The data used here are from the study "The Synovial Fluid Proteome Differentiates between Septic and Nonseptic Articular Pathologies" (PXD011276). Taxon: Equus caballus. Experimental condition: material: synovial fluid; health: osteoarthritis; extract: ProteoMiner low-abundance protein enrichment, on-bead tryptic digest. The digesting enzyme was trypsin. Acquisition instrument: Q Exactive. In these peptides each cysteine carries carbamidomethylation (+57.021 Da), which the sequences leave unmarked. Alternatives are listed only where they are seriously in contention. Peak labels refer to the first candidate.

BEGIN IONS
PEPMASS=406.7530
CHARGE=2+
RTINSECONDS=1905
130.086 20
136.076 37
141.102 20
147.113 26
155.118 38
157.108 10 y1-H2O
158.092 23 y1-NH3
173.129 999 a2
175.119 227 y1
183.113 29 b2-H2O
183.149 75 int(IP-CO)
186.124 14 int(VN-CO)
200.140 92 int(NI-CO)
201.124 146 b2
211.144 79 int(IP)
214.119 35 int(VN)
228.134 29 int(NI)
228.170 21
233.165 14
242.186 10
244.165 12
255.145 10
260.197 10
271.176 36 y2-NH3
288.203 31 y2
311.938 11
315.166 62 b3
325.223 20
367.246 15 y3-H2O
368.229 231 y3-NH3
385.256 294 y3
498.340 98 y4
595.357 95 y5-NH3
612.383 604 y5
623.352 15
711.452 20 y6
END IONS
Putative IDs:
1. TVNIPLR (0.99)
Calculated monoisotopic mass: 811.4916 Da
Share of listed intensity explained: 92%
Cleavages seen: 6 of 6
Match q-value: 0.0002
Protein: Adiponectin A (C1QB, F7BUV8)
Protein's organism: Equus caballus
Order taken from the database: none